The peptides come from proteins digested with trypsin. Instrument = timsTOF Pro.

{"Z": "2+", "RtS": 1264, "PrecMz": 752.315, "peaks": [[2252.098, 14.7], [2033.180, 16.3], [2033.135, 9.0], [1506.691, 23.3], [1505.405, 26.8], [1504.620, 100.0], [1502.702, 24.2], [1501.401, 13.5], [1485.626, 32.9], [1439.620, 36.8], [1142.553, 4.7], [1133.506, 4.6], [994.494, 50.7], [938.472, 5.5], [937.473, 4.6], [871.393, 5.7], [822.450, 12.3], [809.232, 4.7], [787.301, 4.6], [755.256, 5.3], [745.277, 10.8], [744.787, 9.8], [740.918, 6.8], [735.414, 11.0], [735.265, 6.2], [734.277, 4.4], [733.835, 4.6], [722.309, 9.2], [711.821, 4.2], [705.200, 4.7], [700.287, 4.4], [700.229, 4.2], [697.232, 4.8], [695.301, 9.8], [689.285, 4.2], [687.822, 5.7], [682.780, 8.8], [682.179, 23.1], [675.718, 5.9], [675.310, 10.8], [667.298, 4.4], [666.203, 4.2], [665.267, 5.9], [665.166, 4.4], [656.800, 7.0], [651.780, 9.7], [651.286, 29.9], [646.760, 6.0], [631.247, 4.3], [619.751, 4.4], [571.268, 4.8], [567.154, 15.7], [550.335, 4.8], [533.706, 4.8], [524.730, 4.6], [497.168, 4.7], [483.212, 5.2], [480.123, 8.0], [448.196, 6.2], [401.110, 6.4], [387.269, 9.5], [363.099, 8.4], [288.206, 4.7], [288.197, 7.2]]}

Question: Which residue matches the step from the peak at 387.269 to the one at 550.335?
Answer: Here the gap is 163.066, a match for tyrosine (Y) with its residue mass of 163.063.

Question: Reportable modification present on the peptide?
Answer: Yes, it bears carbamidomethylation on C3 and oxidation on M4.

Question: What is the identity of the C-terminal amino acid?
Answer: Arginine, R.

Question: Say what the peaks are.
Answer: {"y2": 288.206, "b3": 363.099, "y3": 387.269, "int C(cam)M(ox)GD": 480.123, "y4": 550.335, "b5": 567.154, "y11++": 571.268, "y12++": 651.286, "b6": 682.179, "y7": 735.414, "y8": 822.450, "y9": 937.473, "y10": 994.494}

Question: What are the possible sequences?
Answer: DSC(cam)M(ox)GDSGGAYVLR
Confidence: confident

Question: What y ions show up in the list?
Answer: y2, y3, y4, y7, y8, y9, y10, y11 and y12.

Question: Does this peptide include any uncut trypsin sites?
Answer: No site was missed.